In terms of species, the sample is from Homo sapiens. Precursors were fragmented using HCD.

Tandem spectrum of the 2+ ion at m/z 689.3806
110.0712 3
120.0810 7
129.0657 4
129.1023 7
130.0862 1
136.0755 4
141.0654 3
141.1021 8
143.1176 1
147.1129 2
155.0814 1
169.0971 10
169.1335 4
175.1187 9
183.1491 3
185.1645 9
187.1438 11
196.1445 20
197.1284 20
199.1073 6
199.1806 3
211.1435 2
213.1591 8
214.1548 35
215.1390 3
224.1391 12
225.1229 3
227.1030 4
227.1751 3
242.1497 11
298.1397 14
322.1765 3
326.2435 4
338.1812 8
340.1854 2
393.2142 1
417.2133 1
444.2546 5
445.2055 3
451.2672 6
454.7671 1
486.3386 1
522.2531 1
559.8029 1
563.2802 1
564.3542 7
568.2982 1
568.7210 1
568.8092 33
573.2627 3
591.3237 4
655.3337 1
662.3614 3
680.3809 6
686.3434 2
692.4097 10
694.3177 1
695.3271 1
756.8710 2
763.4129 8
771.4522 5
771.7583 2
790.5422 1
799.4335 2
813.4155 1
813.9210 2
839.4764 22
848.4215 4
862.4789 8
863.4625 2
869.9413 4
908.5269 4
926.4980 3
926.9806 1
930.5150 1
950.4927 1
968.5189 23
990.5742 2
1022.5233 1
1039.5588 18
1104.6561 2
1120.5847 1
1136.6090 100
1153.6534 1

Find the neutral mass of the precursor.
In daltons, 1376.747, from (m/z − 1.00728) × 2.

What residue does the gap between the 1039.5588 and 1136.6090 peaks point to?
Gap 97.0502: proline (P), residue mass 97.0528.

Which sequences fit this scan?
QLPAEFQLLYR (99%)

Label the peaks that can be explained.
175.1187 = y(1) | 338.1812 = y(2) | 451.2672 = y(3) | 564.3542 = y(4) | 692.4097 = y(5) | 839.4764 = y(6) | 968.5189 = y(7) | 1039.5588 = y(8) | 1136.6090 = y(9) | 568.8092 = y(9)(2+) | 242.1497 = b(2) | 686.3434 = b(6) | 1022.5233 = y(8)-NH3 | 559.8029 = y(9)-H2O(2+) | 224.1391 = b(2)-H2O | 225.1229 = b(2)-NH3 | 322.1765 = b(3)-NH3 | 393.2142 = b(4)-NH3 | 522.2531 = b(5)-NH3 | 214.1548 = a(2) | 680.3809 = p-H2O(2+) | 141.1021 = internal PA-CO | 169.0971 = internal PA | 183.1491 = internal LP-CO | 199.1806 = internal LL-CO | 211.1435 = internal LP | 227.1751 = internal LL | 298.1397 = internal PAE | 445.2055 = internal PAEF | 573.2627 = internal PAEFQ | 120.0810 = imm(F) | 136.0755 = imm(Y)

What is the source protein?
Alpha-N-acetylneuraminate alpha-2,8-sialyltransferase ST8SIA3 (ST8SIA3, O43173), residues 355 to 365.

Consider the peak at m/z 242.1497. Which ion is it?
It is b(2) at m/z 242.1497: the first 2 residues (QL), charge 1+.